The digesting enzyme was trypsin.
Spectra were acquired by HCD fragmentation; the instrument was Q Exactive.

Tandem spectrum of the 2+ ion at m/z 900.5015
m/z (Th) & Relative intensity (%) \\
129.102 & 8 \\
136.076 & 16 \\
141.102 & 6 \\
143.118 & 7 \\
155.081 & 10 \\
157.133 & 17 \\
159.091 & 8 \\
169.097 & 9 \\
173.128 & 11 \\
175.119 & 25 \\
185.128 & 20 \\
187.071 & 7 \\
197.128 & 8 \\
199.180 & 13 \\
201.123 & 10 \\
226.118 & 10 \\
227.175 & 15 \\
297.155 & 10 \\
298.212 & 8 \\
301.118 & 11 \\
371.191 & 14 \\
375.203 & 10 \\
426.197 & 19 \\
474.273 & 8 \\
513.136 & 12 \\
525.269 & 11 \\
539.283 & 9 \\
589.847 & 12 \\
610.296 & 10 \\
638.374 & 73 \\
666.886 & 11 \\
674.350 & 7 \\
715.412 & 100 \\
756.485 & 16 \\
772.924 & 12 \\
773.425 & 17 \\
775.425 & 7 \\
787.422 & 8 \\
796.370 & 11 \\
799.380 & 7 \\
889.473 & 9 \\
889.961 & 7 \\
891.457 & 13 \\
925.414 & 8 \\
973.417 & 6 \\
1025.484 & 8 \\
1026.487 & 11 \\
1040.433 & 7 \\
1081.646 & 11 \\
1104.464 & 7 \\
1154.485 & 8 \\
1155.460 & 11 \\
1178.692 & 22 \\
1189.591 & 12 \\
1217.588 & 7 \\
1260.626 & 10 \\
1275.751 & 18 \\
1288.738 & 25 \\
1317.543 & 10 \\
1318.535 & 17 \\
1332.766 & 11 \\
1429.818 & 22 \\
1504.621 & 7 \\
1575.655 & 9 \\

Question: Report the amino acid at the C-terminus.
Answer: Residue: arginine (R).

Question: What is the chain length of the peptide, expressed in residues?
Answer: Residues: 19.

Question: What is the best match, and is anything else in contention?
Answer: ALADPGPPPLDGAGLVALR
Reliability: very strong

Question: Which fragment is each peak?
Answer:
int(PG) 155.081
a(2) 157.133
y(1) 175.119
b(2) 185.128
int(AD) 187.071
b(4) 371.191
b(6) 525.269
y(12)^2+ 589.847
y(13)^2+ 638.374
y(14)^2+ 666.886
y(15)^2+ 715.412
y(16)^2+ 772.924
y(16)^2+ M+1 773.425
y(11) 1081.646
y(12) 1178.692
y(13) 1275.751
y(14) 1332.766
y(15) 1429.818

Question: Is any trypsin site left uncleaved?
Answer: No site was missed.